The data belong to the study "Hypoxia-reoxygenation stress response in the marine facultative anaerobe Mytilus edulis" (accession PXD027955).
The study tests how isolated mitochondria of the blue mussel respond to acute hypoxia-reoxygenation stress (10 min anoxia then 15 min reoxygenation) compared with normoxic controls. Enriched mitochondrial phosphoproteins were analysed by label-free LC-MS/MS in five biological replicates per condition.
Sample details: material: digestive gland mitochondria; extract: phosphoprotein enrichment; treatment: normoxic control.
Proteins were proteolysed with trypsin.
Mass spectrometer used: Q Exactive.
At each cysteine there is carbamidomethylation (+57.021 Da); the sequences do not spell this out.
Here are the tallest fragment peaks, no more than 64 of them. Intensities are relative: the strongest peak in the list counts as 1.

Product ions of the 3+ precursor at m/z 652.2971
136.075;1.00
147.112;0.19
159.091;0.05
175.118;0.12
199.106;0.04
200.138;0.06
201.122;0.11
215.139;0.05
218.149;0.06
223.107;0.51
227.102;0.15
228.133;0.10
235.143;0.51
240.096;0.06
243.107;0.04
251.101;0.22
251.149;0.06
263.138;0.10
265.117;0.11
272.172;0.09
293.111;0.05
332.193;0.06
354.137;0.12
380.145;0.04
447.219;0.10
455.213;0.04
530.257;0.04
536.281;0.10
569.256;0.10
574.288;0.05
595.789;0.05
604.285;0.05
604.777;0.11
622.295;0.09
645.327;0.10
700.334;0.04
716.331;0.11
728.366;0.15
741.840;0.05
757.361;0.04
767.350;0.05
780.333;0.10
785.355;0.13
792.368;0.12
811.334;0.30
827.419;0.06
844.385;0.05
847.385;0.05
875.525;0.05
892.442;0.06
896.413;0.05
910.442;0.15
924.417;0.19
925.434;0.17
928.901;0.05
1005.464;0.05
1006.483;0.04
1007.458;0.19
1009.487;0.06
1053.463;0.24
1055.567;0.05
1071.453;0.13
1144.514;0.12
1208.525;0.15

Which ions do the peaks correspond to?
Y immonium 136.08
y1 147.11
W immonium 159.09
y2-H2O 200.14
y2-NH3 201.12
y2 218.15
a2 235.14
b2 263.14
y3 332.19
y4 447.22
y5-CH4SO 530.26
y6-CH4SO 716.33
y6 780.33
y8-CH4SO 1007.46
y8 1071.45
y9-CH4SO 1144.51
y9 1208.53

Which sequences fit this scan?
* VYEQNLHYQWM[+15.9949]DNAK	very strong, 99%

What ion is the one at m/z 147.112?
The annotation at m/z 147.112 is y1, which stands for the last residue (K), charge 1+.

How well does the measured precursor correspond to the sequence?
The calculated m/z comes out at 652.2966, for an error of +0.8 ppm.